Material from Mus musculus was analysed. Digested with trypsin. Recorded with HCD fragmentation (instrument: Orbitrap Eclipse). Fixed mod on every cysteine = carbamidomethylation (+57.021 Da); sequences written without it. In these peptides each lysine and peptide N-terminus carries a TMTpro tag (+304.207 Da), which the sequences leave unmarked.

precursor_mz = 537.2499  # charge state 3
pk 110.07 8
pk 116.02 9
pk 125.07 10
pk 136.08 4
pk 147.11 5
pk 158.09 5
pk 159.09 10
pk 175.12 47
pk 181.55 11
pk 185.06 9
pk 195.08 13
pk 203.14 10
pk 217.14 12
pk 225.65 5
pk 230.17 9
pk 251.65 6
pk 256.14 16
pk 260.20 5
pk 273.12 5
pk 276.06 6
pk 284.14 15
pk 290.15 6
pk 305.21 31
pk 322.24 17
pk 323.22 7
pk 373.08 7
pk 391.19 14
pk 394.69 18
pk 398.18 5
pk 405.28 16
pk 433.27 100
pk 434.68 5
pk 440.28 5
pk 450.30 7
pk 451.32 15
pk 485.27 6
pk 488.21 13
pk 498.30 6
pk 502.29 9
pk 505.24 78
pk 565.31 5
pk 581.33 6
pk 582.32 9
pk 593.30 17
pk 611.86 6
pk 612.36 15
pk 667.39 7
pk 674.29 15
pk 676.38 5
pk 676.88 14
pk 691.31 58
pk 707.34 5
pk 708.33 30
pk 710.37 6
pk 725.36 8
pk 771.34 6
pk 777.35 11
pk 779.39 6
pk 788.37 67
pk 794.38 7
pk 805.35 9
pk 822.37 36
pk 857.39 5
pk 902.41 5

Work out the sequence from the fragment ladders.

With m/z 537.2499 and charge 3+, the precursor has a neutral mass of 1608.728 Da.

y-ion ladder, read starting at the C-terminus, from H2O plus a proton (19.018):
y1 175.12: +156.10 = R
y2 290.15: +115.03 = D
y3 391.19: +101.04 = T
y4 505.24: +114.05 = N
y5 691.31: +186.07 = W
y6 788.37: +97.06 = P
y7 902.41: +114.04 = N
From the last y ion to the intact peptide (MH+): 707.33 = an unread stretch

Stepping through the b ions from the N-terminus, beginning from a proton (1.007):
b1 433.27: +432.26 = Q with the terminal +304.21
b2 593.30: +160.03 = C(+57.02)
b3 708.33: +115.03 = D
b4 822.37: +114.04 = N

The peptide QCDNPWNTDR is the match, with a theoretical mass of 1608.728 Da.

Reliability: 99%
Peak annotations:
- b(1), 433.27
- y(4), 505.24
- y(6), 788.37
- y(5), 691.31
- y(1), 175.12
- b(4), 822.37
- whole tag, 305.21
- b(3), 708.33
- y(6)^2, 394.69
- b(2), 593.30
- a(1), 405.28
- int(PW-CO), 256.14
- y(5)-NH3, 674.29
- int(PW), 284.14
- y(3), 391.19
- y(4)-NH3, 488.21
- imm. W, 159.09
- b(4)-NH3, 805.35
- a(4), 794.38
- y(6)-NH3, 771.34
- int(CD), 276.06
- y(2), 290.15
- y(7), 902.41
- a(2), 565.31
- y(1)-NH3, 158.09
- y(2)-NH3, 273.12
- int(NPW), 398.18